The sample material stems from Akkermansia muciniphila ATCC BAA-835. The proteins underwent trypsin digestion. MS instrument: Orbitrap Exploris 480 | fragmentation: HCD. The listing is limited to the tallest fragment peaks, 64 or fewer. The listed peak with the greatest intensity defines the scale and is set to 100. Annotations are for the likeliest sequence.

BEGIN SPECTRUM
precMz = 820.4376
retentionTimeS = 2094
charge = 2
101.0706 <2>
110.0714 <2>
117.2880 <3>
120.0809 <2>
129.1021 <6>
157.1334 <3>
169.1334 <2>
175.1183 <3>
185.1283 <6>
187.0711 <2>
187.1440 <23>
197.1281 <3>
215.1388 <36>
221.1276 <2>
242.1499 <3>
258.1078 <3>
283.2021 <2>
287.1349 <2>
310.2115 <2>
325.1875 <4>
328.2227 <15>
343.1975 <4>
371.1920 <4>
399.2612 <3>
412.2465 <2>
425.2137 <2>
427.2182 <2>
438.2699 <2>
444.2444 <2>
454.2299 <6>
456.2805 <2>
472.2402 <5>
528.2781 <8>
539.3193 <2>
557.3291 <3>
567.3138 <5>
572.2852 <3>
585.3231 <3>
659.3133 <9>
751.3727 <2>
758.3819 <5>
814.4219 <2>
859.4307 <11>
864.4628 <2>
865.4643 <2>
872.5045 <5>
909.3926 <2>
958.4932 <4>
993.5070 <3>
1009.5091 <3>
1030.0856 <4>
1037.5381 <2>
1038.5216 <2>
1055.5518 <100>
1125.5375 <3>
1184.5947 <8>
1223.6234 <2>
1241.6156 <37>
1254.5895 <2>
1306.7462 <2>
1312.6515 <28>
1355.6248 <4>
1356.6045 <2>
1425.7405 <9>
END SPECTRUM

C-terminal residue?
Residue: arginine (R).

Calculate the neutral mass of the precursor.
It is 1638.861 Da, since (m/z − 1.00728) × 2 gives that value.

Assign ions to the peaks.
y1 = 175.1183 | y3 = 425.2137 | y4 = 572.2852 | y5 = 659.3133 | y6 = 758.3819 | y7 = 859.4307 | y8 = 958.4932 | y9 = 1055.5518 | y9 2+ = 528.2781 | y10 = 1184.5947 | y11 = 1241.6156 | y12 = 1312.6515 | y13 = 1425.7405 | b2 = 215.1388 | b3 = 328.2227 | b4 = 399.2612 | b5 = 456.2805 | b6 = 585.3231 | y9-H2O = 1037.5381 | y9-NH3 = 1038.5216 | b2-H2O = 197.1281 | b3-H2O = 310.2115 | b5-H2O = 438.2699 | b6-H2O = 567.3138 | a2 = 187.1440 | a6 = 557.3291 | int LA-CO = 157.1334 | int LA = 185.1283 | int GE = 187.0711 | int LAG = 242.1499 | int AGE = 258.1078 | int LAGE = 371.1920 | int EPVT = 427.2182 | imm. F = 120.0809

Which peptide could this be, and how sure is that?
TLLAGEPVTVSFSYR - 0.99

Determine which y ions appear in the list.
y1, y3, y4, y5, y6, y7, y8, y9, y10, y11, y12 and y13.